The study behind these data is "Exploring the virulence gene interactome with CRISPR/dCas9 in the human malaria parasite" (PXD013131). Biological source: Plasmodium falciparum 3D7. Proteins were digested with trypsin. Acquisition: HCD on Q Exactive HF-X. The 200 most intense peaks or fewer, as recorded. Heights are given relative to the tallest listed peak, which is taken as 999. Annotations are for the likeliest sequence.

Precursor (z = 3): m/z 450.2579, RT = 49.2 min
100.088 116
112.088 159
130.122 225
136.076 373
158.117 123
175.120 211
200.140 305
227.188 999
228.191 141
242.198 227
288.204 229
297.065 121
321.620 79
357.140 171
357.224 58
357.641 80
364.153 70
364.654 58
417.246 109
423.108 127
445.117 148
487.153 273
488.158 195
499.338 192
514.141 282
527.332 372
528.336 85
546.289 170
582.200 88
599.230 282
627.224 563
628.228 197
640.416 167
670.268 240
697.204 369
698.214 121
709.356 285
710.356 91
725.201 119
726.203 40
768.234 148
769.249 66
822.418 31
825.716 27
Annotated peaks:
mz,ion
175.120,y1
288.204,y2
417.246,y3
546.289,y4
709.356,y5
357.224,b3
527.332,b5
640.416,b6
242.198,a2
499.338,a5
112.088,imm. R-17
136.076,imm. Y
528.336,b5 isotope
710.356,y5 isotope
What it could be:
- RISGLIYEEIR, probability 0.99
PTMs: none | Formula: C60H101N17O18 | Calculated monoisotopic mass: 1347.7510 Da | Precursor mass error: +0.6 ppm | Bond coverage: 7 of 10 | Neutral mass: 1347.752 Da | Order not fixed by the main ion series: R1-S3, G4-L5